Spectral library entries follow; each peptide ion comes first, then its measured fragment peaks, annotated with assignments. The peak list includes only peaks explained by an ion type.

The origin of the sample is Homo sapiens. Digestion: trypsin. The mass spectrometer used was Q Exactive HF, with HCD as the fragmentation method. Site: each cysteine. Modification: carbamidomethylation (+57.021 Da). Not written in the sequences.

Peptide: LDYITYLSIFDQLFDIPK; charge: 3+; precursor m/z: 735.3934
pk 201.124 22 "a2", pk 226.155 12 "y2-H2O", pk 229.119 20 "b2", pk 237.124 11 "internal TY-CO", pk 244.093 14 "internal DQ"
pk 244.166 100 "y2", pk 249.160 13 "internal YI-CO", pk 263.103 14 "internal FD", pk 265.119 11 "internal TY", pk 277.155 9 "internal YI"
pk 357.251 14 "y3", pk 360.193 12 "internal YIT-H2O", pk 376.188 14 "internal IFD", pk 378.204 11 "internal YIT", pk 391.161 16 "internal FDQ"
pk 392.182 32 "b3", pk 472.278 15 "y4", pk 504.247 13 "internal IFDQ", pk 505.265 11 "b4", pk 588.305 12 "b5-H2O"
pk 606.315 12 "b5", pk 751.367 16 "b6-H2O", pk 769.384 23 "b6", pk 843.466 12 "y7-NH3", pk 860.490 15 "y7"
pk 951.479 14 "b8-H2O", pk 975.515 36 "y8", pk 1122.585 46 "y9", pk 1322.711 14 "y11"
Est. probability: 99%

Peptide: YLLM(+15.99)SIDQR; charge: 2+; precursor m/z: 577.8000
pk 84.045 16 "Q-NH3 immonium", pk 86.097 100 "L/I immonium", pk 101.071 51 "Q immonium", pk 136.076 81 "Y immonium", pk 175.119 37 "y1"
pk 249.160 94 "a2", pk 277.156 51 "b2", pk 303.178 68 "y2", pk 348.159 14 "internal LM(+15.99)S", pk 439.723 14 "y7^2"
pk 618.320 54 "y5", pk 701.358 33 "y6-CH4SO", pk 765.357 46 "y6", pk 814.443 47 "y7-CH4SO", pk 878.439 52 "y7"
Est. probability: 99%

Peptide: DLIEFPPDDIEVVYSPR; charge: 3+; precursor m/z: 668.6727
pk 175.119 63 "y1", pk 201.123 61 "a2", pk 229.119 61 "b2", pk 272.176 81 "y2", pk 342.207 27 "b3"
pk 359.207 26 "y3", pk 425.166 71 "internal PPDD", pk 522.269 100 "y4", pk 621.337 87 "y5", pk 693.850 93 "y12^2"
pk 720.407 59 "y6", pk 849.448 56 "y7"
Est. probability: 99%

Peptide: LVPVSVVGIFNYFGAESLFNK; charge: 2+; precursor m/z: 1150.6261
pk 169.133 42 "internal VP-CO", pk 185.165 15 "a2", pk 197.129 37 "internal VP", pk 213.160 14 "b2", pk 261.156 17 "y2"
pk 266.151 33 "internal PVS-H2O", pk 284.161 40 "internal PVS", pk 286.177 15 "internal VSV", pk 383.231 39 "internal VPVS", pk 408.225 21 "y3"
pk 482.298 33 "internal PVSVV", pk 496.308 12 "b5", pk 521.313 17 "y4", pk 577.376 15 "b6-H2O", pk 595.384 18 "b6"
pk 608.344 27 "y5", pk 737.389 15 "y6", pk 808.412 13 "y7", pk 865.443 42 "y8", pk 1012.509 38 "y9"
pk 1175.580 26 "y10", pk 1289.620 38 "y11", pk 1436.688 81 "y12", pk 1549.760 21 "y13", pk 1606.800 100 "y14"
pk 1705.859 60 "y15", pk 1891.979 23 "y17"
Est. probability: 99%